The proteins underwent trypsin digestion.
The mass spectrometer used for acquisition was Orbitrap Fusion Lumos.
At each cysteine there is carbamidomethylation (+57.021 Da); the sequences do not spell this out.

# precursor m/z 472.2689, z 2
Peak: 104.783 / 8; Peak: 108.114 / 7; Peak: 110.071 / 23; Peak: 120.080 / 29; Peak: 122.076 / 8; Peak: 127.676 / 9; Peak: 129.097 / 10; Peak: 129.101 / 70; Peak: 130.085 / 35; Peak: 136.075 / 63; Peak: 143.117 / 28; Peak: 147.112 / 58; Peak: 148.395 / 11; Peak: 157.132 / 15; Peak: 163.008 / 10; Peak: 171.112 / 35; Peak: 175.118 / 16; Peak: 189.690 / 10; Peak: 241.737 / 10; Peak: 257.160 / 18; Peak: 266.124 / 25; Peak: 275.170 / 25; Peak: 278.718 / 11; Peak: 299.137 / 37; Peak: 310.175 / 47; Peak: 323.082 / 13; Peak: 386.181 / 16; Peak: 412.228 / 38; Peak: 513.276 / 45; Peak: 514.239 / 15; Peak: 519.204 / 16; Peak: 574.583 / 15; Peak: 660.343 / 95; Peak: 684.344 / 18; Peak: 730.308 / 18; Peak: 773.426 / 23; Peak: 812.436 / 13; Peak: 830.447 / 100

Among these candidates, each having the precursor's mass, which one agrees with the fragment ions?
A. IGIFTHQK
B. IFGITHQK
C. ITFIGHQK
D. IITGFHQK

Choice A (IGIFTHQK). The number of matched b and y ions is 8 for A, 5 for B, 4 for C and 4 for D.

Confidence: confident
Identified fragments: 110.071 [imm. H] | 120.080 [imm. F] | 129.101 [y1-H2O] | 130.085 [y1-NH3] | 143.117 [a2] | 147.112 [y1] | 171.112 [b2] | 257.160 [y2-H2O] | 266.124 [int(HQ)] | 275.170 [y2] | 386.181 [int(FTH)] | 412.228 [y3] | 513.276 [y4] | 514.239 [int(FTHQ)] | 660.343 [y5] | 773.426 [y6] | 812.436 [y7-H2O] | 830.447 [y7]